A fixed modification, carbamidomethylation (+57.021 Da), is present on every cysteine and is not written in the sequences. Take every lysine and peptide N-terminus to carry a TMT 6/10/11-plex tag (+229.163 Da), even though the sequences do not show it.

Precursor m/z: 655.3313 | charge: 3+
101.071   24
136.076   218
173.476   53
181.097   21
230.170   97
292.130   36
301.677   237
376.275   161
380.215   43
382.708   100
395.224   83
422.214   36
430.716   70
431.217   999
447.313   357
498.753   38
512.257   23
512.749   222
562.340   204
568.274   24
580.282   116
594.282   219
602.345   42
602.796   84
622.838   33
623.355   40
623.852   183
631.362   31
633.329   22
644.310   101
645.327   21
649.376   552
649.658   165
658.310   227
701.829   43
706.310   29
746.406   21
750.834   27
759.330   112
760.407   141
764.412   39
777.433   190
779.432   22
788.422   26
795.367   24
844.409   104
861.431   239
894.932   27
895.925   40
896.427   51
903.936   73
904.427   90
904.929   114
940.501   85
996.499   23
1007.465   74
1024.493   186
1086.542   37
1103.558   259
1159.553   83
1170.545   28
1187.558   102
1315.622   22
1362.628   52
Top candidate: RTDSGN[+0.9840]YYQSDAK
Match probability: 99%
Elemental formula: C78[13C]8H132N20[15N]2O30
Share of listed intensity explained: 79%
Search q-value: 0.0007
Protein match: Uncharacterized protein (CHLRE_13g577352v5, A0A2K3D081)
Protein positions: 607-619
Precursor neutral mass: 1962.972 Da
Peak labels: [(431.217, "b6(2+)"), (649.376, "y4"), (447.313, "y2"), (1103.558, "y7"), (861.431, "b6"), (301.677, "b3(2+)"), (658.310, "b9(2+)"), (512.749, "b7(2+)"), (594.282, "b8(2+)"), (136.076, "immonium Y"), (562.340, "y3"), (777.433, "y5"), (1024.493, "b7"), (649.658, "prec-17(3+)"), (376.275, "y1"), (760.407, "y5-17"), (759.330, "b11(2+)"), (844.409, "b6-17"), (1187.558, "b8"), (230.170, "tag ion"), (940.501, "y6"), (1159.553, "a8"), (1007.465, "b7-17"), (1362.628, "y10"), (380.215, "y5-18(2+)"), (701.829, "b10(2+)"), (602.345, "b3"), (1086.542, "y7-17"), (292.130, "YQ internal"), (422.214, "b6-18(2+)"), (631.362, "y4-18"), (1170.545, "b8-17"), (750.834, "b11-17(2+)"), (101.071, "immonium Q"), (996.499, "a7"), (1315.622, "b9"), (746.406, "b5")]

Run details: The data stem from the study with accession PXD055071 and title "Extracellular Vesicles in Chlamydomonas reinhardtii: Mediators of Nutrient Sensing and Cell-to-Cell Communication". The specimen is from Chlamydomonas reinhardtii. The study examines extracellular vesicles released by the green microalga Chlamydomonas reinhardtii at different growth stages and under nitrogen depletion. EV proteomes were compared across logarithmic growth, nitrogen depletion and plateau (stationary) stage cultures, each in triplicate. The sample: material: extracellular vesicles from culture medium. Digestion: trypsin. Recorded with HCD fragmentation (instrument: Orbitrap Fusion).